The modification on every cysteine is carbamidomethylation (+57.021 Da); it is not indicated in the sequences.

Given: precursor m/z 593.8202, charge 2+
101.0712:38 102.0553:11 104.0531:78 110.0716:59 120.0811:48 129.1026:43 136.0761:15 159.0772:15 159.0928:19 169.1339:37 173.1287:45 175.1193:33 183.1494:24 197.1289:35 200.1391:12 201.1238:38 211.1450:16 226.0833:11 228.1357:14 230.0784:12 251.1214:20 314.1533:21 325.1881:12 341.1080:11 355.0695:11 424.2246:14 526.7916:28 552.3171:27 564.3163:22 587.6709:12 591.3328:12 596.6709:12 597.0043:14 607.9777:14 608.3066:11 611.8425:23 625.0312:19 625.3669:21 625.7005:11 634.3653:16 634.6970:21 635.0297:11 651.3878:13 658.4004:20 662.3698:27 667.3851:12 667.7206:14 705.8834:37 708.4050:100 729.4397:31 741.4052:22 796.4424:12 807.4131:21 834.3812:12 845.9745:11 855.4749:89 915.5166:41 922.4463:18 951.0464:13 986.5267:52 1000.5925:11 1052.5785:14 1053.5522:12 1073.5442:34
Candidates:
1) LSMFGVTYLR (99%)
PTMs: none
Molecular formula: C55H87N13O14S
Theoretical neutral mass: 1185.6216 Da
Measured neutral mass: 1185.626 Da
Labelled peaks:
  104.0531 imm(M)
  120.0811 imm(F)
  136.0761 imm(Y)
  173.1287 a2
  175.1193 y1
  201.1238 b2
  314.1533 b3-18
  552.3171 y4
  634.3653 y5-17
  651.3878 y5
  708.4050 y6
  855.4749 y7
  986.5267 y8
  1073.5442 y9

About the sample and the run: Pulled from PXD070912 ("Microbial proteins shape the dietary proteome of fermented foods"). Sample details: material: tempeh; extract: SDS lysate, S-Trap tryptic peptides. Protease for the digest: trypsin. Run on Orbitrap Exploris 480, fragmented with HCD.